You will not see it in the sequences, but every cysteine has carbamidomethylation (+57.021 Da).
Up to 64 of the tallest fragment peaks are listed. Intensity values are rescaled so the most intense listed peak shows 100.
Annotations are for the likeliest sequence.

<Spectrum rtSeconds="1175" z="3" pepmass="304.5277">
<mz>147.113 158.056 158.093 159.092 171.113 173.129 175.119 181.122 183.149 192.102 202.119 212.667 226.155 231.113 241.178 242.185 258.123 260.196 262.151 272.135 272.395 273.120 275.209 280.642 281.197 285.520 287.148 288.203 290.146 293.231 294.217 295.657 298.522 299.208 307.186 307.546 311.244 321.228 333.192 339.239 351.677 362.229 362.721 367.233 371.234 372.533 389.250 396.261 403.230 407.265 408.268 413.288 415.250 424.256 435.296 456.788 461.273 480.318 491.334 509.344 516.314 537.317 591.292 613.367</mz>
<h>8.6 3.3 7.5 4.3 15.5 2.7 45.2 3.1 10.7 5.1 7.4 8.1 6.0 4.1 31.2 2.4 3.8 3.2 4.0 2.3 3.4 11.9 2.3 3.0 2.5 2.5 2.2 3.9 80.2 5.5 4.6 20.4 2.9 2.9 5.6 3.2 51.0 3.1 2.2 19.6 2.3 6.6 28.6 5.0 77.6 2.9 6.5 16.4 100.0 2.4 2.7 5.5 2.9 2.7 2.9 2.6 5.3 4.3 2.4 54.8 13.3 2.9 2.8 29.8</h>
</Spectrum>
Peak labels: y1 = 175.119 | y2 = 290.146 | y3 = 403.230 | y3^2 = 202.119 | y4 = 516.314 | y5 = 613.367 | y5^2 = 307.186 | y6^2 = 371.234 | y7^3 = 285.520 | b2 = 171.113 | b3 = 299.208 | b4 = 396.261 | b5 = 509.344 | y1-17 = 158.093 | y2-18 = 272.135 | y2-17 = 273.120 | y6-18^2 = 362.229 | y6-17^2 = 362.721 | b3-18 = 281.197 | b5-18 = 491.334 | precursor-18^3 = 298.522 | internal KP = 226.155 | internal IK = 242.185 | internal IKP = 339.239
Call: GIKPILDR
Estimated confidence: 99%
Mods: none | Elemental formula: C41H74N12O11 | Precursor error: +1.4 ppm | Intensity explained: 68% | Backbone bonds with an ion: 7 of 7 | From protein: RNA helicase (TGME49_250770, A0A125YLG2) | Protein positions: 69-76 | Species: Toxoplasma gondii | Precursor neutral mass: 910.561 Da | Order not shown by the fragments: none

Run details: Material from Toxoplasma gondii ME49 was analysed. Sample details: extract: streptavidin enrichment of biotinylated proteins, in-gel tryptic digest. Proteins were cut into peptides with trypsin.